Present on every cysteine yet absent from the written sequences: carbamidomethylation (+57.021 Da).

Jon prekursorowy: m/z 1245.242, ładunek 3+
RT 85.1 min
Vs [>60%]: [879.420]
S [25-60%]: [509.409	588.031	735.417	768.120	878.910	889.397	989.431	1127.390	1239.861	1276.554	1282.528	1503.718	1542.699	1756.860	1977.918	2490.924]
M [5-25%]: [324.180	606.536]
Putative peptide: AEAFFQAGEGRDEQGAQGQPGVGAVGTEGEGEELNGGK
Est. probability: 60%
Not ruled out: none
Neutral mass: 3732.704 Da
Fragment assignments: 878.910 y19++ | 989.431 b19++ | 1276.554 y13 | 1503.718 y16 | 1756.860 y19

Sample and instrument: In terms of species, the sample is from Mus musculus. The digest was prepared with trypsin. These are HCD spectra acquired on Q Exactive.